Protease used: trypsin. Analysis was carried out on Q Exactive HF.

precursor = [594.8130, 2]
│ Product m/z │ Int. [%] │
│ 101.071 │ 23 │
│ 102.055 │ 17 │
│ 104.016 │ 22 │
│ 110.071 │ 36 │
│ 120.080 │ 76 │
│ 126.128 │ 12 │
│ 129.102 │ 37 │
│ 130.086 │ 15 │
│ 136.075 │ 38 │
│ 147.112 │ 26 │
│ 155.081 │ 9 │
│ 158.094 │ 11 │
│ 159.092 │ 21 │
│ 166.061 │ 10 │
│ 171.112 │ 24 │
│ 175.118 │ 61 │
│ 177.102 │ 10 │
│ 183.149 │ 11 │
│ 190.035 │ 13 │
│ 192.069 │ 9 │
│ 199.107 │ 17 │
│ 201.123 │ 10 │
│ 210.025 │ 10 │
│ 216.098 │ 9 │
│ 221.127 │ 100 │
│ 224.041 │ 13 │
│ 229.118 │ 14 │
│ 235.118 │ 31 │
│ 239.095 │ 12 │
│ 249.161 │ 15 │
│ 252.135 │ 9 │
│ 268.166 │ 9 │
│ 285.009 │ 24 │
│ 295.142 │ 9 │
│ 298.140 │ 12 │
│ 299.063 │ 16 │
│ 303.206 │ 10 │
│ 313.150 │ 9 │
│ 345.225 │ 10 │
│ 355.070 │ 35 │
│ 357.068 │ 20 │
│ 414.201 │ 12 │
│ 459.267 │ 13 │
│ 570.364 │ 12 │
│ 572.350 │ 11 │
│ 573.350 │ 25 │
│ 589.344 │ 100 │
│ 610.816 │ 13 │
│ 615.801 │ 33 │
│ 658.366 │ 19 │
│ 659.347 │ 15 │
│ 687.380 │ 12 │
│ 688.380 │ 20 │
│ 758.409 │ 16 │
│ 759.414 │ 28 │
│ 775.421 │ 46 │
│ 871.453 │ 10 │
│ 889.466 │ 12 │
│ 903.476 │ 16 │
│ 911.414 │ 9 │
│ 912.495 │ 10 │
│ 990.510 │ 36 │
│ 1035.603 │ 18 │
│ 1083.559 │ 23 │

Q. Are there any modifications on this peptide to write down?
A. No, none.

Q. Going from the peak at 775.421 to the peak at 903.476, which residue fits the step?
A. The gap equals 128.055 and corresponds to glutamine (Q), which has a residue mass of 128.059.

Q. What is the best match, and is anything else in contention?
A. TPSQWPAVFR (firm)

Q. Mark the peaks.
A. Imm-Q = 101.071; Imm-F = 120.080; y1-NH3 = 158.094; Imm-W = 159.092; a2 = 171.112; y1 = 175.118; b2 = 199.107; int PAV = 268.166; int PSQ = 313.150; y5 = 589.344; y6 = 775.421; y7 = 903.476; y8 = 990.510

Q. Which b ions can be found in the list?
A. b2.

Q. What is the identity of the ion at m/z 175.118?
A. Peak m/z 175.118 -> y1: the last residue (R), charge 1+.